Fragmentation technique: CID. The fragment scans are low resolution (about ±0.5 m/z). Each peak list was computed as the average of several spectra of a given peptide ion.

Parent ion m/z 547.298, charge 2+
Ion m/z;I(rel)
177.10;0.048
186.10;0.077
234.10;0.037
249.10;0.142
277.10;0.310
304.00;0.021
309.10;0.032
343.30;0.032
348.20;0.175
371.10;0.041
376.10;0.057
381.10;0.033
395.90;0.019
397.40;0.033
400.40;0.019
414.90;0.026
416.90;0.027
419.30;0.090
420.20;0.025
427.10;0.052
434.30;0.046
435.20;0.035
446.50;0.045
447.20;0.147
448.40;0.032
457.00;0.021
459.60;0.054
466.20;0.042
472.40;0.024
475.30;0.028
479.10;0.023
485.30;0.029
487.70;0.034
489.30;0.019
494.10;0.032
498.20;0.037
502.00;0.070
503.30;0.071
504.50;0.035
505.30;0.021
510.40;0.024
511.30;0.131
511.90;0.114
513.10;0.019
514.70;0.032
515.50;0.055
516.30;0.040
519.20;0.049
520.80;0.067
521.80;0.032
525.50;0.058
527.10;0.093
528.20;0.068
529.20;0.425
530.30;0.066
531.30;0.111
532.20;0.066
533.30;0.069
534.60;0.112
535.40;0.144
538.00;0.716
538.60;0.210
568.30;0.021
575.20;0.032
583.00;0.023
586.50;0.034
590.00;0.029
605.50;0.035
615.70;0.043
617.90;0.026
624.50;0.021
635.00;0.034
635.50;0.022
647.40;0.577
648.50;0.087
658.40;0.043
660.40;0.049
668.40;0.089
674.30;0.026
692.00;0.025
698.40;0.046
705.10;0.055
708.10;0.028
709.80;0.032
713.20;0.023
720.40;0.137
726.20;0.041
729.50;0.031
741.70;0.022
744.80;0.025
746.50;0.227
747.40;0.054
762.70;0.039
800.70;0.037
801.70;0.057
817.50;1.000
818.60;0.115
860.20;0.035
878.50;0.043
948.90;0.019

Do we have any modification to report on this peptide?
Modifications to report: none.

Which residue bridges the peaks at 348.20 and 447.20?
Measured gap 99.00 versus residue mass 99.07: a match to valine (V).

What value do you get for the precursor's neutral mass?
With 1.00728 as the proton mass, (m/z − 1.00728) × 2 = 1092.581 Da.

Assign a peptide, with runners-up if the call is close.
* FEAVVNSLSK (near certain)

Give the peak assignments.
y_2 234.10, a_2 249.10, b_2 277.10, b_3 348.20, a_4 419.30, y_4 434.30, b_4 447.20, b_4+i 448.40, y_5-NH3 531.30, p-H2O^2 538.00, y_6 647.40, y_6+i 648.50, b_6 660.40, y_7 746.50, y_8 817.50, y_8+i 818.60

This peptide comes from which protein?
Mediator of RNA polymerase II transcription subunit 18 (med18, O14198), residues 15 to 24.